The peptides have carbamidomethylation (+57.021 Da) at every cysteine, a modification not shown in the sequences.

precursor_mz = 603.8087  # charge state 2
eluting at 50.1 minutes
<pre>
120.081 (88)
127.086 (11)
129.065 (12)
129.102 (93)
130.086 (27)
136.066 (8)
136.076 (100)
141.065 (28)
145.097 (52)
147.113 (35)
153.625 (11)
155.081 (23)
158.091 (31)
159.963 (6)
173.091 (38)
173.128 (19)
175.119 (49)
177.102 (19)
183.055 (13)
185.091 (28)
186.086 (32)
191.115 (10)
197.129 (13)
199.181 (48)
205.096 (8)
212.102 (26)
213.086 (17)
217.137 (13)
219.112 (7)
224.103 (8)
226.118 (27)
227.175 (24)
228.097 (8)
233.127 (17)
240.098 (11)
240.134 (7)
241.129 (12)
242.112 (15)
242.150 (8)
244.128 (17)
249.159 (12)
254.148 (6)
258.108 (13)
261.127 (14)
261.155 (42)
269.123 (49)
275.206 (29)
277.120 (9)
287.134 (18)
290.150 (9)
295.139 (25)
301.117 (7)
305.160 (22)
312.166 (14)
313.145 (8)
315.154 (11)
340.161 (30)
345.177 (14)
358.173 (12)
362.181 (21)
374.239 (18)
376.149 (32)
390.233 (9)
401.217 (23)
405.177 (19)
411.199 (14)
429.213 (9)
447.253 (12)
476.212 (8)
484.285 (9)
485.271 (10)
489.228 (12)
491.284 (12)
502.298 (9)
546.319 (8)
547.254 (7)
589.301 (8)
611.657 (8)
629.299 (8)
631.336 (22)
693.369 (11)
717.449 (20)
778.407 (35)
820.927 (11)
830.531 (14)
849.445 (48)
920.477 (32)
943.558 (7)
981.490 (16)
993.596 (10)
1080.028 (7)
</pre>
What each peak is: 147.113 y1 +K, 261.155 y2 +N, 374.239 y3 +L, 502.298 y4 +Q, 631.336 y5 +E, 778.407 y6 +F, 849.445 y7 +A, 920.477 y8 +A, 186.086 b3 +GGA, 287.134 b4 +T, 358.173 b5 +A, 429.213 b6 +A, 129.102 y1-H2O, 130.086 y1-NH3, 244.128 y2-NH3, 484.285 y4-H2O, 485.271 y4-NH3, 269.123 b4-H2O, 340.161 b5-H2O, 411.199 b6-H2O, 158.091 a3, 401.217 a6, 290.150 int AAF, 405.177 int FEQ, 476.212 int AFEQ, 120.081 F immonium
Top hit: GGATAAFEQLNK
Probability: 99%
Monoisotopic mass: 1205.6041 Da
Error: -1.0 ppm
Matched intensity: 40%
Bond coverage: 9 of 11
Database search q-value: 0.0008
Order not fixed by the main ion series: G1-A3

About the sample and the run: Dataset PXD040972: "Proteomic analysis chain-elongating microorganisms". Conditions of this sample: organism: Clostridium kluyveri-dominated enrichment culture; material: cell pellet; medium: mineral medium. Digestion of the proteins employed trypsin. Fragmentation was carried out by HCD, with Q Exactive as the instrument.